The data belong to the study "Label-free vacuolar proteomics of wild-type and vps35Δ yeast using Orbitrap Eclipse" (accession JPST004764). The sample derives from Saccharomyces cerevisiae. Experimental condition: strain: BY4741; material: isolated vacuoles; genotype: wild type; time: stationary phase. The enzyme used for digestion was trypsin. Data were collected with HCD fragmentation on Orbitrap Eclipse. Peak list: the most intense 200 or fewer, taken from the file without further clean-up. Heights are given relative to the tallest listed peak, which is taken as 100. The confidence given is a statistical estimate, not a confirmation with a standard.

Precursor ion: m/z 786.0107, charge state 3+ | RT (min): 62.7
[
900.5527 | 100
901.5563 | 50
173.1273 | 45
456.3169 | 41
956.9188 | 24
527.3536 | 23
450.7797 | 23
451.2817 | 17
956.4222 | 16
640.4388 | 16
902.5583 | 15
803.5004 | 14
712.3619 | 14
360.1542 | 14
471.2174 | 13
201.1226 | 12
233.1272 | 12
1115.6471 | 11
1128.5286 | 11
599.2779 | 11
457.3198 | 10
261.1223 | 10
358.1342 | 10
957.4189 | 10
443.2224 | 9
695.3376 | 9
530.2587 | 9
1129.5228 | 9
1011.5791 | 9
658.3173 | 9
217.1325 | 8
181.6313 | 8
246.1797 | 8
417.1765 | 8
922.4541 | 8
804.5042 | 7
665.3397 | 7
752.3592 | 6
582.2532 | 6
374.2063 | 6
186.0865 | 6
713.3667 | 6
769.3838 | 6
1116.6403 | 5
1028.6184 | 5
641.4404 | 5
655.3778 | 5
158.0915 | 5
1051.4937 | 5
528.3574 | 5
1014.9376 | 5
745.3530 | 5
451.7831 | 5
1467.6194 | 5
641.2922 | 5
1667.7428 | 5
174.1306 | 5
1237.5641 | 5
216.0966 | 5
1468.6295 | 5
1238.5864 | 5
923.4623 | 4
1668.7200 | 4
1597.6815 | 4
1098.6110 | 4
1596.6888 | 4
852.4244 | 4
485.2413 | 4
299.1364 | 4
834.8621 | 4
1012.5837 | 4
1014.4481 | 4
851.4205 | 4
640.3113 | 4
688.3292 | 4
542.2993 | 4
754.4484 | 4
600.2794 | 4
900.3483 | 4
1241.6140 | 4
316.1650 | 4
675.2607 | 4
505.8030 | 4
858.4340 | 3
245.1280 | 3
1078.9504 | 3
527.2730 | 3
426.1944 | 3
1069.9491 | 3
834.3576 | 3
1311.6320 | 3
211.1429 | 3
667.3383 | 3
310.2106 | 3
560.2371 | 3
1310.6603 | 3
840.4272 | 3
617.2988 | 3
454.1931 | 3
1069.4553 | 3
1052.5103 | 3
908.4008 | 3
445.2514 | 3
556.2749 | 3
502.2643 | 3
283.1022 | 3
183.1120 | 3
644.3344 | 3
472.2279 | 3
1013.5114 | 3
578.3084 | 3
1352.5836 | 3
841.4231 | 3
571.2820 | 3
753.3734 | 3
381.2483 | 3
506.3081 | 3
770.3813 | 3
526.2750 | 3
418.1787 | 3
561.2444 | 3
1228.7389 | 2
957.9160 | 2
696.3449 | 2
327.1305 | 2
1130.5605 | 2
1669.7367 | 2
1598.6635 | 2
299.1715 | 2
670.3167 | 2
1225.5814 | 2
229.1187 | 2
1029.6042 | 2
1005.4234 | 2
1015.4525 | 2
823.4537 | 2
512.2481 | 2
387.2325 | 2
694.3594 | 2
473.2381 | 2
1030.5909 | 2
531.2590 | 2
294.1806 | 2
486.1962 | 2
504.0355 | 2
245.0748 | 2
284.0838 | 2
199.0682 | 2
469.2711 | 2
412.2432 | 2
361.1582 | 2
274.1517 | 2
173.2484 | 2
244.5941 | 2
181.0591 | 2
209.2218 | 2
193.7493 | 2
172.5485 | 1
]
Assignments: 173.13 a2, 174.13 a2 iso1, 183.11 b2-H2O, 201.12 b2, 294.18 y2, 578.31 y4, 665.34 y5, 834.36 y13++, 834.86 y13++ iso1, 851.42 y6, 922.45 y7, 923.46 y7 iso1, 956.42 y15++, 956.92 y15++ iso1, 957.42 y15++ iso2, 957.92 y15++ iso3, 1005.42 y16-NH3++, 1051.49 y8, 1069.46 y17-H2O++, 1069.95 y17-H2O++ iso1, 1237.56 y9, 1352.58 y10, 1467.62 y11, 1468.63 y11 iso1, 1596.69 y12, 1597.68 y12 iso1, 1667.74 y13
Match: SIEDPFAEDDWEAWSHFFK (confidence 99%)
Elemental formula: C111H142N24O34; Calculated monoisotopic mass: 2355.0120 Da; Precursor error: -0.7 ppm; Intensity explained: 19%; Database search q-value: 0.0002; Measured neutral mass: 2355.010 Da; Termini: one end was not made by the enzyme; Order taken from the database: S1-I2, E3-D4, P5-F6, H16-F17, F18-K19